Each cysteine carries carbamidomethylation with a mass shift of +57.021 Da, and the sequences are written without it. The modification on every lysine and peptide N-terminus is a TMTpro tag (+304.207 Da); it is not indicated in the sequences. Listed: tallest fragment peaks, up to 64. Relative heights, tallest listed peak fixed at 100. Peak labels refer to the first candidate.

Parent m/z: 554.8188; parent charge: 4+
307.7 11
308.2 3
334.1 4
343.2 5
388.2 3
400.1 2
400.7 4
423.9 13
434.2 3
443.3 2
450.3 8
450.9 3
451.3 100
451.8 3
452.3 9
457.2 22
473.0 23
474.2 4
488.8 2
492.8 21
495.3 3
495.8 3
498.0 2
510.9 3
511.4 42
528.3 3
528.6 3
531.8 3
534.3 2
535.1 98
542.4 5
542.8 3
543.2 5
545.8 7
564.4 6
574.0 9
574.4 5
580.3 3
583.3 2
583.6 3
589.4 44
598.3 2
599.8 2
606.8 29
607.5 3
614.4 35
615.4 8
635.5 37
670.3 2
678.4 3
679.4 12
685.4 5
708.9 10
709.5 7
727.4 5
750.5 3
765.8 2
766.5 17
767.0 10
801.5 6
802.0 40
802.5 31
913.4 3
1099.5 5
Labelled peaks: 307.7: y2(2+); 451.3: y1; 599.8: b5(2+); 614.4: y2; 615.4: y2 13C; 635.5: b6(2+); 685.4: y3; 708.9: b7(2+); 766.5: b8(2+); 802.0: b9(2+)
Putative peptide: KAFQDAFDAYK
Assignment confidence: 0.99
Modified residues: only the fixed ones; Molecular formula: C85[13C]21H161N17[15N]6O27; Mass error: +0.1 ppm; Share of listed intensity explained: 34%; Cleavages seen: 6 of 10; Measured neutral mass: 2215.246 Da; Stretches of unproven order: K1-D5

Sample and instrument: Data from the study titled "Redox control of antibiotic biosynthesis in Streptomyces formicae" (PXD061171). Species sampled: Streptomyces formicae. Conditions of this sample: material: whole-cell biomass; medium: SFM agar; time: 5 days growth. The protease here was trypsin. Spectra from Orbitrap Eclipse, fragmentation method CID. Fragments were measured at unit resolution, so match them within 0.5 m/z.